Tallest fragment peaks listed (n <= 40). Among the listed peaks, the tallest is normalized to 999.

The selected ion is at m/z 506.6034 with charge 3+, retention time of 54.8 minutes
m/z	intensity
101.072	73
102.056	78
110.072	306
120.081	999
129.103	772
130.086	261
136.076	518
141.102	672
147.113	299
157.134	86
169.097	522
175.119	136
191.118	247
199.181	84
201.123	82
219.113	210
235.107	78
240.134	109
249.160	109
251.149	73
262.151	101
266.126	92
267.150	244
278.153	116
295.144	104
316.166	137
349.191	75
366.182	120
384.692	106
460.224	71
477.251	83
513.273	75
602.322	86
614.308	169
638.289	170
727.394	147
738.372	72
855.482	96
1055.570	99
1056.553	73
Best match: PAFFAEKLHQAMK (confidence 99%)
Formula: C71H108N18O17S | Calculated mass: 1516.7861 Da | Backbone bonds with an ion: 10 of 12 | Taxon: Homo sapiens
Fragment ions: 147.113 -> y1, 278.153 -> y2, 349.191 -> y3, 477.251 -> y4, 614.308 -> y5, 727.394 -> y6, 855.482 -> y7, 1055.570 -> y9, 169.097 -> b2, 316.166 -> b3, 129.103 -> y1-18, 130.086 -> y1-17, 460.224 -> y4-17, 141.102 -> a2, 191.118 -> internal AF-28, 219.113 -> internal AF, 251.149 -> internal LH, 266.126 -> internal HQ, 267.150 -> internal FF-28, 295.144 -> internal FF, 366.182 -> internal AFF, 101.072 -> immonium Q, 102.056 -> immonium E, 110.072 -> immonium H, 120.081 -> immonium F

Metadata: organism=Homo sapiens. Sample conditions: material: peripheral blood mononuclear cells; treatment: inflammatory stimulation; extract: cytoplasmic protein fraction; method: Q Exactive, shotgun LC-MS/MS. The peptides come from proteins digested with trypsin. Fragment ions were generated by HCD.